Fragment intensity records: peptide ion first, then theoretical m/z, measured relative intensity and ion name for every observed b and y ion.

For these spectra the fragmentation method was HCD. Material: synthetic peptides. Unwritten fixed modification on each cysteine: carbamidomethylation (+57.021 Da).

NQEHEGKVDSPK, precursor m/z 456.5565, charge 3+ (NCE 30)
147.113; 44 y1 / 243.109; 36 b2 /
244.166; 64 y2 / 273.150; 15 y5^2 /
331.198; 82 y3 / 337.198; 5 y6^2 /
365.708; 32 y7^2 / 372.151; 5 b3 /
412.188; 3 b7^2 / 430.230; 13 y8^2 /
446.225; 79 y4 / 461.723; 3 b8^2 /
498.759; 100 y9^2 / 509.210; 5 b4 /
519.236; 3 b9^2 / 545.293; 95 y5 /
563.280; 84 y10^2 / 627.310; 27 y11^2 /
638.253; 13 b5 / 673.388; 3 y6 /
730.409; 33 y7 / 859.452; 32 y8 /
996.511; 3 y9

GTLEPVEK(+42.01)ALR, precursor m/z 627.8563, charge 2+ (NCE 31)
159.076; 2 b2 / 175.119; 3 y1 /
272.160; 5 b3 / 288.203; 2 y2 /
359.240; 3 y3 / 401.203; 4 b4 /
427.758; 28 y7^2 / 529.346; 5 y4 /
658.388; 10 y5 / 757.457; 5 y6 /
854.509; 100 y7 / 983.552; 11 y8 /
1096.636; 2 y9

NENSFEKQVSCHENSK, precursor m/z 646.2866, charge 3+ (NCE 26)
147.113; 7 y1 / 234.145; 4 y2 /
244.093; 28 b2 / 348.188; 2 y3 /
358.136; 2 b3 / 431.180; 4 y7^2 /
480.714; 4 y8^2 / 538.754; 3 b9^2 /
544.743; 3 y9^2 / 608.791; 10 y10^2 /
614.289; 10 y5 / 673.312; 10 y11^2 /
746.846; 18 y12^2 / 774.320; 7 y6 /
790.362; 33 y13^2 / 847.384; 100 y14^2 /
861.352; 20 y7 / 911.905; 7 y15^2 /
960.420; 8 y8 / 977.432; 4 b8

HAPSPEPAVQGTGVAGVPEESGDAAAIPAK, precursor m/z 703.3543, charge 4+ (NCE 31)
147.113; 12 y1 / 209.103; 31 b2 /
218.150; 7 y2 / 310.145; 3 b6^2 /
315.203; 100 y3 / 358.672; 7 b7^2 /
393.188; 6 b4 / 394.190; 7 b8^2 /
428.287; 10 y4 / 443.725; 7 b9^2 /
490.241; 3 b5 / 499.324; 7 y5 /
507.754; 3 b10^2 / 536.265; 9 b11^2 /
570.361; 12 y6 / 619.283; 49 b6 /
628.312; 46 y13^2 / 641.398; 15 y7 /
664.833; 4 b14^2 / 700.352; 3 b15^2 /
706.357; 3 y15^2 / 716.336; 6 b7 /
728.863; 7 b16^2 / 756.425; 7 y8 /
778.397; 6 b17^2 / 787.373; 26 b8 /
791.410; 4 y17^2 / 813.446; 12 y9 /
886.442; 19 b9 / 891.444; 3 b19^2 /
900.479; 13 y10 / 1012.518; 3 y22^2 /
1014.500; 15 b10 / 1029.521; 13 y11 /
1071.522; 4 b11 / 1158.564; 7 y12 /
1255.616; 29 y13

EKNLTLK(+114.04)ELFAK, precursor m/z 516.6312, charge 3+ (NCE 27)
147.113; 24 y1 / 218.150; 31 y2 /
243.140; 4 b4^2 / 258.145; 5 b2 /
365.218; 42 y3 / 372.188; 11 b3 /
425.245; 54 y6^2 / 471.274; 6 b7^2 /
478.302; 36 y4 / 481.787; 45 y7^2 /
485.272; 18 b4 / 532.311; 31 y8^2 /
535.796; 4 b8^2 / 586.320; 15 b5 /
588.853; 7 y9^2 / 592.338; 4 b9^2 /
607.345; 100 y5 / 645.874; 14 y10^2 /
699.404; 18 b6 / 701.390; 7 b11^2 /
709.922; 5 y11^2 / 849.483; 55 y6 /
962.567; 17 y7 / 1063.615; 4 y8 /
1070.584; 2 b8